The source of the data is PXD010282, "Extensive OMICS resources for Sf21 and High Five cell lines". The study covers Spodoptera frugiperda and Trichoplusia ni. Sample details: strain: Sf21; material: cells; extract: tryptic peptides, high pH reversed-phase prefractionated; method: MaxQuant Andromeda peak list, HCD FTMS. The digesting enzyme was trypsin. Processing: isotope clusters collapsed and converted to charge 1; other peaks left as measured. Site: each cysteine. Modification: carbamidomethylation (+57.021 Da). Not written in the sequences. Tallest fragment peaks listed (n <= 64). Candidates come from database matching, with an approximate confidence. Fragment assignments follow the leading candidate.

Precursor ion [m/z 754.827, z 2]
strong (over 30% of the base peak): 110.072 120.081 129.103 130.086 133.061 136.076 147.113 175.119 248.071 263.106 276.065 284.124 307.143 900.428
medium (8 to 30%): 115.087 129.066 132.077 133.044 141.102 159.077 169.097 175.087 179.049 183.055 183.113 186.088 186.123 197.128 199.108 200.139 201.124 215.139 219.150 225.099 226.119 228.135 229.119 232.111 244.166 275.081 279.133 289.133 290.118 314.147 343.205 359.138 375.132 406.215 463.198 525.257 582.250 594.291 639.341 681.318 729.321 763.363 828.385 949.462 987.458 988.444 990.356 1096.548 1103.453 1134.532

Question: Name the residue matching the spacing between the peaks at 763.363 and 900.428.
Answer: The residue matching the gap of 137.065 is histidine (H), residue mass 137.059.

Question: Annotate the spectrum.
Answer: 147.113 [y1], 307.143 [y2], 406.215 [y3], 763.363 [y6], 900.428 [y7], 987.458 [y8], 1134.532 [y9], 276.065 [b2], 375.132 [b3], 990.356 [b8], 1103.453 [b9], 129.103 [y1-H2O], 130.086 [y1-NH3], 289.133 [y2-H2O], 290.118 [y2-NH3], 248.071 [a2], 110.072 [imm. H], 120.081 [imm. F], 133.044 [imm. C(cam)]

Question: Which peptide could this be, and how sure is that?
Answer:
#1 N(+0.98)CVFSHDELVCK: 99%

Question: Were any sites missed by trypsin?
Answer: There are none.

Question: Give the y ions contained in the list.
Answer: y1, y2, y3, y6, y7, y8 and y9.

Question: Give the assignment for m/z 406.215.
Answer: m/z 406.215 represents y3, namely the last 3 residues (VCK), charge 1+.